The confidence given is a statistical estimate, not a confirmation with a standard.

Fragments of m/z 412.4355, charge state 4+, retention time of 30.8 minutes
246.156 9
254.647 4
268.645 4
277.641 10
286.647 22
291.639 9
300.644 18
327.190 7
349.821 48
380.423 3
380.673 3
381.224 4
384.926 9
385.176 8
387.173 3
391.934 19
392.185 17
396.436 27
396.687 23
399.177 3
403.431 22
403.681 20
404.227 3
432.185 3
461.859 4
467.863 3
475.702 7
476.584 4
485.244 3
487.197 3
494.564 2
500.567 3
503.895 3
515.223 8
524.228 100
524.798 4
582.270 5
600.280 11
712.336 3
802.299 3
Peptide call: M(+15.99)THTLPSSYHN(+0.98)DAR
Confidence: 70%
Runners-up: MTH(+15.99)TLPSSYHN(+0.98)DAR, 5%; something else, 25%
Too few site-determining ions to place the modification firmly.
Peaks accounted for for the first candidate: 524.228 (y9++); 349.821 (y9+++); 396.436 (prec-CH4SO++++); 396.687 (prec-CH4SO++++ isotope); 300.644 (b5++); 600.280 (b5); 291.639 (b5-H2O++); 246.156 (y2); 515.223 (y9-H2O++); 475.702 (y8++); 582.270 (b5-H2O); 487.197 (b4); 432.185 (y7++); 500.567 (y13+++); 467.863 (b12+++)

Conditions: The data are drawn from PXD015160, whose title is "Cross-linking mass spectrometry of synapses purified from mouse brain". The sample comes from Mus musculus. Conditions of this sample: material: hippocampal synaptosomes; treatment: DSSO cross-linking. Proteins were digested with trypsin. Instrument: LTQ Orbitrap, CID.